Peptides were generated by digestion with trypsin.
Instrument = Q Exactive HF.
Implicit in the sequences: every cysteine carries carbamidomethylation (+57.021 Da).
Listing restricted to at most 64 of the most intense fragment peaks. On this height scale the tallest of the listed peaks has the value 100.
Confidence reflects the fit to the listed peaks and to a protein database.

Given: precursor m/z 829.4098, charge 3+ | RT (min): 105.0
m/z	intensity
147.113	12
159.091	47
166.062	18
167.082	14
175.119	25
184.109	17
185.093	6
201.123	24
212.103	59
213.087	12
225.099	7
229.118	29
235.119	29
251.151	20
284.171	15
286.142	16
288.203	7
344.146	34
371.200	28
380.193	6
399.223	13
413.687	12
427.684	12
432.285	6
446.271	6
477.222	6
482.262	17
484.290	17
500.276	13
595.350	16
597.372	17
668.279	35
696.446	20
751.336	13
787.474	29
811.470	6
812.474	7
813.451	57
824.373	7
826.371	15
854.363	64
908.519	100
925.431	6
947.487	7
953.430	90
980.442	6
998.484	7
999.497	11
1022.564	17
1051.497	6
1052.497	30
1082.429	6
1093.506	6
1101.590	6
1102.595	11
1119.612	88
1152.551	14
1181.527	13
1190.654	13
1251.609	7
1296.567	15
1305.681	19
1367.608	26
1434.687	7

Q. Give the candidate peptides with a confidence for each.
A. IHECQWVVEDAPNPDVLLSHK (firm)

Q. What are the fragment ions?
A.
- 908.52: y8
- 953.43: b7
- 1119.61: y10
- 854.36: b6
- 212.10: PN internal
- 159.09: Imm-W
- 668.28: b5
- 344.15: VED internal
- 1052.50: b8
- 229.12: VE internal
- 371.20: y3
- 1367.61: b11
- 201.12: LS internal
- 251.15: b2
- 696.45: y6
- 1305.68: y12
- 484.29: y4
- 1022.56: y9
- 184.11: PN-28 internal
- 597.37: y5
- 284.17: y2
- 826.37: a6
- 1296.57: b10
- 1190.65: y11
- 427.68: b6^2+
- 147.11: y1
- 213.09: PD internal
- 1102.60: y10-17
- 225.10: SH internal
- 925.43: a7
- 380.19: b3
- 811.47: y7
- 185.09: PD-28 internal
- 477.22: b7^2+
- 1093.51: b19-17^2+

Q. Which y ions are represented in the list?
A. y1, y2, y3, y4, y5, y6, y7, y8, y9, y10, y11 and y12.

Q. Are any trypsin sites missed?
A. Missed sites: 0.